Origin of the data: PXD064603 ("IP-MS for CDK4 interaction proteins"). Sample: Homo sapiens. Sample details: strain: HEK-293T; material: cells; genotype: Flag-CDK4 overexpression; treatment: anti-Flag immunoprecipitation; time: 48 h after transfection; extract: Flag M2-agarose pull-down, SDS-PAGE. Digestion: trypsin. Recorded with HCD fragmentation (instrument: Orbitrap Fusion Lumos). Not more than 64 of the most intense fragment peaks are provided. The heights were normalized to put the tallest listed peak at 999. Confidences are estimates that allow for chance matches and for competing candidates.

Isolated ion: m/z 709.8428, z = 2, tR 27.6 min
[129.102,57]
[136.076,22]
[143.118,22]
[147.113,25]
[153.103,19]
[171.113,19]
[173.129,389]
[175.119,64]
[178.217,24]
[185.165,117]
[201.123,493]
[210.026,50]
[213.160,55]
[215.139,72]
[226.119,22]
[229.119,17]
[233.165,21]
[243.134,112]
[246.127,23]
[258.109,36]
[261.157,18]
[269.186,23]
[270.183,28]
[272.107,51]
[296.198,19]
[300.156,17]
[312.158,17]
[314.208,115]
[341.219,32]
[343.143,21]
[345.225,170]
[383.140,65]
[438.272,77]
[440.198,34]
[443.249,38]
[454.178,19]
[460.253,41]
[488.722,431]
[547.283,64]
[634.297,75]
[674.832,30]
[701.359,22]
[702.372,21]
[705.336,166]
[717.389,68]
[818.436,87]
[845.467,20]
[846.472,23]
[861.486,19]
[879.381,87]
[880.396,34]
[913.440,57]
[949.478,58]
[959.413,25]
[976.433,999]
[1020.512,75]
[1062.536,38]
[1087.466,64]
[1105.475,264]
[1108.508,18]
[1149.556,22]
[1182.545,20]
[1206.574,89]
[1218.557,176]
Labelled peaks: 175.119: y1, 345.225: y3, 460.253: y4, 879.381: y7, 440.198: y7++, 976.433: y8, 488.722: y8++, 1105.475: y9, 1218.557: y10, 201.123: b2, 314.208: b3, 443.249: b4, 959.413: y8-NH3, 1087.466: y9-H2O, 296.198: b3-H2O, 173.129: a2, 143.118: internal GL-CO, 171.113: internal GL, 185.165: internal VI-CO, 213.160: internal VI, 215.139: internal IE-CO, 243.134: internal IE
Sequence: TVIEPM[+57.0215]AC[+57.0215]DGLR
Match probability: 75%
Could also be: none found
Precursor neutral mass: 1417.671 Da